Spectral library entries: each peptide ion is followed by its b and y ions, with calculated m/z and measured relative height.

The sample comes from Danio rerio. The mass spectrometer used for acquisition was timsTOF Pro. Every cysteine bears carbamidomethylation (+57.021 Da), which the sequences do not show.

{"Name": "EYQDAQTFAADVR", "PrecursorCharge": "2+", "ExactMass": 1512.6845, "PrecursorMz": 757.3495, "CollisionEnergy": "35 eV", "peak_list": [[274.1874, 266, "y2"], [293.1132, 410, "b2"], [389.2143, 259, "y3"], [421.1718, 230, "b3"], [460.2514, 769, "y4"], [531.2885, 589, "y5"], [536.1987, 374, "b4"], [607.2358, 180, "b5"], [678.3569, 934, "y6"], [735.2944, 151, "b6"], [779.4046, 690, "y7"], [836.3421, 79, "b7"], [907.4632, 999, "y8"], [978.5003, 309, "y9"], [1054.4476, 79, "b9"], [1093.5272, 295, "y10"], [1221.5858, 367, "y11"]]}

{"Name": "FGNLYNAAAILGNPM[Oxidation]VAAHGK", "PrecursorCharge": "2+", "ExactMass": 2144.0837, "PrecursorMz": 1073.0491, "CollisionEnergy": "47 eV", "peak_list": [[319.1401, 169, "b3"], [432.2242, 538, "b4"], [582.3358, 538, "y6"], [595.2875, 292, "b5"], [826.4240, 630, "y8"], [922.4418, 569, "b9"], [940.4669, 323, "y9"], [997.4884, 999, "y10"]]}

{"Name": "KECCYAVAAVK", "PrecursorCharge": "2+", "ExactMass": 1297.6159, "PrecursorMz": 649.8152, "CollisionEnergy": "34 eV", "peak_list": [[246.1812, 342, "y2"], [258.1448, 54, "b2"], [317.2183, 700, "y3"], [388.2554, 999, "y4"], [418.1755, 206, "b3"], [487.3239, 440, "y5"], [558.3610, 190, "y6"], [578.2061, 516, "b4"], [721.4243, 348, "y7"], [741.2695, 527, "b5"], [812.3066, 803, "b6"], [881.4550, 548, "y8"], [911.3750, 282, "b7"], [982.4121, 500, "b8"], [1041.4856, 206, "y9"], [1053.4492, 195, "b9"], [1152.5176, 98, "b10"], [1170.5282, 364, "y10"]]}

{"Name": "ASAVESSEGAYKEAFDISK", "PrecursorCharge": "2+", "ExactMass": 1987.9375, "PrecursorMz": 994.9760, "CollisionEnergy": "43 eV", "peak_list": [[234.1448, 486, "y2"], [329.1819, 500, "b4"], [347.2289, 597, "y3"], [458.2245, 291, "b5"], [462.2558, 375, "y4"], [545.2566, 305, "b6"], [609.3243, 874, "y5"], [632.2886, 749, "b7"], [680.3614, 805, "y6"], [761.3312, 361, "b8"], [809.4039, 250, "y7"], [818.3527, 347, "b9"], [889.3898, 638, "b10"], [937.4989, 389, "y8"], [1052.4531, 125, "b11"], [1100.5623, 999, "y9"], [1171.5994, 166, "y10"], [1180.5481, 153, "b12"], [1228.6208, 153, "y11"], [1309.5907, 180, "b13"], [1357.6635, 139, "y12"], [1380.6278, 139, "b14"], [1444.6954, 166, "y13"]]}

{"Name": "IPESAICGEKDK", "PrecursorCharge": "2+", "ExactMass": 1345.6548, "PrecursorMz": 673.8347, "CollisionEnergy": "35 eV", "peak_list": [[262.1397, 110, "y2"], [340.1867, 361, "b3"], [390.2347, 370, "y3"], [427.2187, 79, "b4"], [498.2558, 409, "b5"], [519.2773, 211, "y4"], [576.2988, 383, "y5"], [611.3399, 189, "b6"], [736.3294, 999, "y6"], [771.3705, 44, "b7"], [849.4135, 321, "y7"], [920.4506, 550, "y8"], [957.4346, 40, "b9"], [1007.4826, 506, "y9"], [1136.5253, 198, "y10"], [1200.5565, 48, "b11"], [1233.5780, 110, "y11"]]}

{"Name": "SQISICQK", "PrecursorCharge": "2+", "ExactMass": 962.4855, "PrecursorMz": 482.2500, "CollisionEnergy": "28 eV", "peak_list": [[216.0979, 794, "b2"], [275.1714, 714, "y2"], [329.1819, 401, "b3"], [416.2140, 446, "b4"], [435.2020, 865, "y3"], [529.2980, 98, "b5"], [548.2861, 410, "y4"], [635.3181, 919, "y5"], [689.3287, 410, "b6"], [748.4022, 999, "y6"], [876.4608, 161, "y7"]]}

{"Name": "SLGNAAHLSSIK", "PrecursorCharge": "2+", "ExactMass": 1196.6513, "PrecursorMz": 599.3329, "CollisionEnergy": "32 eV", "peak_list": [[258.1448, 372, "b3"], [260.1969, 755, "y2"], [347.2289, 732, "y3"], [372.1878, 685, "b4"], [434.2609, 755, "y4"], [443.2249, 593, "b5"], [514.2620, 395, "b6"], [547.3450, 232, "y5"], [651.3209, 627, "b7"], [684.4039, 139, "y6"], [755.4410, 372, "y7"], [764.4050, 267, "b8"], [826.4781, 999, "y8"], [851.4370, 302, "b9"], [938.4690, 221, "b10"], [940.5211, 105, "y9"], [997.5425, 209, "y10"], [1051.5531, 290, "b11"]]}

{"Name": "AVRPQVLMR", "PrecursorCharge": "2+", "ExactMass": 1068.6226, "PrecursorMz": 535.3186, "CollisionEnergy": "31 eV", "peak_list": [[306.1594, 173, "y2"], [327.2139, 751, "b3"], [419.2435, 169, "y3"], [424.2667, 146, "b4"], [518.3119, 308, "y4"], [552.3253, 390, "b5"], [646.3705, 586, "y5"], [651.3937, 297, "b6"], [743.4233, 999, "y6"], [764.4777, 515, "b7"], [895.5182, 135, "b8"], [998.5928, 146, "y8"]]}

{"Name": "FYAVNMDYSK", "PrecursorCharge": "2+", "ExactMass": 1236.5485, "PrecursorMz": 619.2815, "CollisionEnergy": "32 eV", "peak_list": [[234.1448, 155, "y2"], [311.1390, 222, "b2"], [382.1761, 289, "b3"], [397.2082, 612, "y3"], [512.2351, 343, "y4"], [643.2756, 269, "y5"], [726.3279, 40, "b6"], [757.3185, 797, "y6"], [856.3869, 525, "y7"], [927.4241, 999, "y8"], [1090.4874, 346, "y9"]]}